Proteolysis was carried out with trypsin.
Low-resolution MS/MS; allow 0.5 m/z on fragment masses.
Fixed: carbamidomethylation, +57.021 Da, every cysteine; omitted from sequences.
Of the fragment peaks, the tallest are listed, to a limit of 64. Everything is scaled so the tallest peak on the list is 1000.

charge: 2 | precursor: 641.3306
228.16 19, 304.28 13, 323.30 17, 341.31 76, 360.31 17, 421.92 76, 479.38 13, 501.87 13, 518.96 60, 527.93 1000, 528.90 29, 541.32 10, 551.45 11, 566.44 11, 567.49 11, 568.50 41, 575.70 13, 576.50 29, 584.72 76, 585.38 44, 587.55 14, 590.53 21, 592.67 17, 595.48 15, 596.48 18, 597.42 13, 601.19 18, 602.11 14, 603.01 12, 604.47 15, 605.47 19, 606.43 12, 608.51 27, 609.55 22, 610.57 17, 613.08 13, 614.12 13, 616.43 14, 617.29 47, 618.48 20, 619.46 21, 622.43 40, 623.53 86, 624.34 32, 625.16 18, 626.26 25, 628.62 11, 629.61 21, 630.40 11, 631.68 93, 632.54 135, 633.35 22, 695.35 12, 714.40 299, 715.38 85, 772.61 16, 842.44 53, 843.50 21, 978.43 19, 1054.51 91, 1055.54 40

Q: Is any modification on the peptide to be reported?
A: No modification to report.

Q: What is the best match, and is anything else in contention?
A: INPDKPQENAR
Conf.: very high
Close rivals: none close

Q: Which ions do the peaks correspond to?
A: 421.92 y7^2+, 527.93 y9^2+, 584.72 y10^2+, 617.29 y5, 618.48 y5 isotope, 632.54 parent-H2O^2+, 714.40 y6, 715.38 y6 isotope, 842.44 y7, 843.50 y7 isotope, 1054.51 y9, 1055.54 y9 isotope

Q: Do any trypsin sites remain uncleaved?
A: Zero missed sites.

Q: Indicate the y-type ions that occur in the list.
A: y5, y6, y7, y9 and y10.

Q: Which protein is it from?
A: Methenyltetrahydrofolate synthase domain-containing protein (CGI_10014726, K1QRL6), residues 76 to 86 (not unique: other genes encoding it, 2).